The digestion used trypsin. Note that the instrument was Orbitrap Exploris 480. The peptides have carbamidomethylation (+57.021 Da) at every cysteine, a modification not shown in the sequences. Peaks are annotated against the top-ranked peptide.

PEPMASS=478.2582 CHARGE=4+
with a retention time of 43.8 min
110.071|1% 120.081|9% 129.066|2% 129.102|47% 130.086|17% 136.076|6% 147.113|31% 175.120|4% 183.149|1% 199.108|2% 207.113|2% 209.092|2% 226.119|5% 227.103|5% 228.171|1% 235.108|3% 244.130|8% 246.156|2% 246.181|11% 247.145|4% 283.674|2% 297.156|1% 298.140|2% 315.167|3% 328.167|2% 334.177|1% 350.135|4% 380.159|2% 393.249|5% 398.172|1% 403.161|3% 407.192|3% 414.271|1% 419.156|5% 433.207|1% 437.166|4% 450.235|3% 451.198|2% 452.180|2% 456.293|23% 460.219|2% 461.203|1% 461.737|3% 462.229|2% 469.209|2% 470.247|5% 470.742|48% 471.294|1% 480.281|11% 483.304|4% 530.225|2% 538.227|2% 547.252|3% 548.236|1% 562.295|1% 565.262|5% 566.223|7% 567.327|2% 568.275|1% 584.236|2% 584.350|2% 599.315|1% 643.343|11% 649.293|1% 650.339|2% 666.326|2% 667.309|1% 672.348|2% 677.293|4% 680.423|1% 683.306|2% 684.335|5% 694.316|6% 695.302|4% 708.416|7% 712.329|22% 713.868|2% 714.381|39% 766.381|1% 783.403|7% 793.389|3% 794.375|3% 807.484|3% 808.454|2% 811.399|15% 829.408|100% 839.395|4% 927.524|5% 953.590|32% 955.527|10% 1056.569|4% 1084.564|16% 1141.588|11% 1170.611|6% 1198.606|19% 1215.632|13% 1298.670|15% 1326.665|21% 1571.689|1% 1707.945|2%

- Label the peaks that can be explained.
  175.120 -> y1, 246.156 -> y2, 456.293 -> y4, 584.350 -> y5, 808.454 -> b9, 955.527 -> b10, 1084.564 -> b11, 1141.588 -> b12, 1198.606 -> b13, 1326.665 -> b14, 567.327 -> y5-NH3, 562.295 -> b12-H2O++, 927.524 -> a10, 1056.569 -> a11, 1170.611 -> a13, 1298.670 -> a14, 120.081 -> F immonium

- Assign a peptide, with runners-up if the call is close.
  - RAGGGVRPGFEGGQQPLAR, 99%

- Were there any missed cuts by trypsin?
  1 missed, following R1.

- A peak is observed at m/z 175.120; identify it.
  What appears at m/z 175.120 is y1, namely the last residue (R), charge 1+.